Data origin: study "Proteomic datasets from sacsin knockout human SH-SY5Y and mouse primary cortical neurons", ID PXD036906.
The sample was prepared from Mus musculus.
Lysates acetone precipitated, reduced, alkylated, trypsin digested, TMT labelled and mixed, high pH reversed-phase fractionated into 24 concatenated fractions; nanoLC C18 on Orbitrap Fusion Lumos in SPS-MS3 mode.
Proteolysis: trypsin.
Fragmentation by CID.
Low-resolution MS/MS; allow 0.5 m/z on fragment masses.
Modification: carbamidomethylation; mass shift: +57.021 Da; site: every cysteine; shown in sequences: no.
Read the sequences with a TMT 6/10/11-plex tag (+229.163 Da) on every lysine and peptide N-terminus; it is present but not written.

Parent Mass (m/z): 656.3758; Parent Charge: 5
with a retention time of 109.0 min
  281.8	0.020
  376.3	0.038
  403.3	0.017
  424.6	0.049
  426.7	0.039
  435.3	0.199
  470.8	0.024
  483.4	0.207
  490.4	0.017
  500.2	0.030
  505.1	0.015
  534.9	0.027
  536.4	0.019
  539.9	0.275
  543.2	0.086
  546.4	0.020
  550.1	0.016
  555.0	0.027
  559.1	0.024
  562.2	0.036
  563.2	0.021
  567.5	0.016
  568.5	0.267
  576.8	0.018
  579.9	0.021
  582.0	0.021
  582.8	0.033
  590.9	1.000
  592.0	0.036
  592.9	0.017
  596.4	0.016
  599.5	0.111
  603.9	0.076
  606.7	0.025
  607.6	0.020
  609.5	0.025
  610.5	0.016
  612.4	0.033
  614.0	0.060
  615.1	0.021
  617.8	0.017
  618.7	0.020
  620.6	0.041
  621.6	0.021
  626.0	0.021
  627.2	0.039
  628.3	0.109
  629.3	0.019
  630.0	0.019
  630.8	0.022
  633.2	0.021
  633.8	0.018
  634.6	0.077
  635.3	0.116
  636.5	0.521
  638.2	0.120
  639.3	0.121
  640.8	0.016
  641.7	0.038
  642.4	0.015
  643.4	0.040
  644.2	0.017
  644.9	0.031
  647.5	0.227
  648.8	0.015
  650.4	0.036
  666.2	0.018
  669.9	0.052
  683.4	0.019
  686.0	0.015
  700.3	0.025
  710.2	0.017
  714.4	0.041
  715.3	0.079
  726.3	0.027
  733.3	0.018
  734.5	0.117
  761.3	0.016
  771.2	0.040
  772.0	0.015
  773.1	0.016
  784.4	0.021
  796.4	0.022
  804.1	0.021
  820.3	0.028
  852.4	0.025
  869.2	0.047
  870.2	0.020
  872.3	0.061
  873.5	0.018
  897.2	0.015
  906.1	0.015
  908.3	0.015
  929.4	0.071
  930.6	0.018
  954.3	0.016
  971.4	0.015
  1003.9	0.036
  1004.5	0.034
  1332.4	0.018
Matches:
  VPLPSEILGPVDQYLGVPYAAPPIGEK (fairly confident, 90%)
Precursor mass error: +0.3 ppm
Bond coverage: 8 of 26
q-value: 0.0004
Precursor neutral mass: 3276.843 Da
Order not shown by the fragments: V1-P4, S5-I7, P10-Y14, L15-A21, P22-I24, G25-E26
Ion assignments: b4 at 636.5; b8++ at 539.9; b9++ at 568.5; b7++ at 483.4; y6++ at 435.3; y13++ at 771.2; y1 at 376.3; y3 at 562.2